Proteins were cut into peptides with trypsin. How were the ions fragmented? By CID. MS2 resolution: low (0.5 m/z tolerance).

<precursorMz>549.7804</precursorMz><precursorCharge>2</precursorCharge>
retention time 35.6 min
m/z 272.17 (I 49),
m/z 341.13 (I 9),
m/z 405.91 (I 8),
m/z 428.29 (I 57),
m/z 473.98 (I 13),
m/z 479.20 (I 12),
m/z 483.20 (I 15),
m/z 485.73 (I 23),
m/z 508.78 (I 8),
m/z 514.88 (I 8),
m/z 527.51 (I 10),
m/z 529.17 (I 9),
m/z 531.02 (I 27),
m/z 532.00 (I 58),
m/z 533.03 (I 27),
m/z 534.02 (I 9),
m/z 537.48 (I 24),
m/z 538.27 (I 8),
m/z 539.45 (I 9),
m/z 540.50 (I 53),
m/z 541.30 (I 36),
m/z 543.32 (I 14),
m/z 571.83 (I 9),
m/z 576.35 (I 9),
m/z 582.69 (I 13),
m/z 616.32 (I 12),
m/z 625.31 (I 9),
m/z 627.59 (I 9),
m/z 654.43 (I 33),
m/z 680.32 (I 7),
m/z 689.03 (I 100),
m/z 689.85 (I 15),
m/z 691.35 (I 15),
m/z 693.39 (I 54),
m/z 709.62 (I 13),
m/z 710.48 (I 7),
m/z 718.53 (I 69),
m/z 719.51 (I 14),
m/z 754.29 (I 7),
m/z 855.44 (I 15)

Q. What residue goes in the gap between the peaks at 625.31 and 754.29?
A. Observed 128.98, residue mass 129.04, matched to glutamate (E).

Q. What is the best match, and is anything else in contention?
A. GADPAAAAEGLR (near certain)

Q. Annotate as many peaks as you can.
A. y9++ = 428.29 | p-H2O++ = 540.50 | y10++ = 485.73 | b6 = 483.20 | y9 = 855.44 | y6 = 616.32 | b4 = 341.13 | b8 = 625.31 | b9 = 754.29

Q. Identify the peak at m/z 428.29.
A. m/z 428.29 is y9++: the last 9 residues (PAAAAEGLR), charge 2+.